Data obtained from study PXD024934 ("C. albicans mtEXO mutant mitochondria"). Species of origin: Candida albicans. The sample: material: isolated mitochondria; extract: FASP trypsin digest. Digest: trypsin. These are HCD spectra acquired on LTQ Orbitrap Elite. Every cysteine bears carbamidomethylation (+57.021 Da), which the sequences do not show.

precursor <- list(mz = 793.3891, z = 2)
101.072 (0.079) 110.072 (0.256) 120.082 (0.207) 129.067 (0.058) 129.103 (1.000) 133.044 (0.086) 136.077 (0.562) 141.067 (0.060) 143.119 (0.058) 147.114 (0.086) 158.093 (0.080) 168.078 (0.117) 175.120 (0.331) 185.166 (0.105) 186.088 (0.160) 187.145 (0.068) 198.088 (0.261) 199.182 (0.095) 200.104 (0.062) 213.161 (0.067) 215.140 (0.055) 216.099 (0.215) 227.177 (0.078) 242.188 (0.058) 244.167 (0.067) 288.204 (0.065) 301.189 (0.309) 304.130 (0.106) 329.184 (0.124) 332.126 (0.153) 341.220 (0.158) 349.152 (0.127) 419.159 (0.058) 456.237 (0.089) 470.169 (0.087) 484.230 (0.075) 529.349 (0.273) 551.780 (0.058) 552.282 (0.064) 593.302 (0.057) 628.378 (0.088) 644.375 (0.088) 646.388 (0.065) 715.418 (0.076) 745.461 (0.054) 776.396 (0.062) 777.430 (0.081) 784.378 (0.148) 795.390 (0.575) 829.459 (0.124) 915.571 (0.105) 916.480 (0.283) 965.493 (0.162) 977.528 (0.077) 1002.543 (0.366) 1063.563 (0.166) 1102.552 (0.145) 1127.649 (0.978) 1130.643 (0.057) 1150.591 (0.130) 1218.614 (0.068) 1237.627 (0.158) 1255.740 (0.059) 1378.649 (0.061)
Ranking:
* QGYSSFSNADGAIIR - 0.99
Mass error: +6.6 ppm
Share of listed intensity explained: 33%
Species: Candida albicans
Neutral mass: 1584.764 Da
Peaks accounted for: [(101.072, "a1"), (120.082, "imm. F"), (136.077, "imm. Y"), (158.093, "a2"), (168.078, "b2-H2O"), (175.120, "y1"), (186.088, "b2"), (288.204, "y2"), (332.126, "b3-NH3"), (349.152, "b3"), (419.159, "b4-NH3"), (529.349, "y5"), (644.375, "y6"), (715.418, "y7"), (784.378, "parent-H2O++"), (829.459, "y8"), (916.480, "y9"), (1063.563, "y10"), (1150.591, "y11"), (1237.627, "y12")]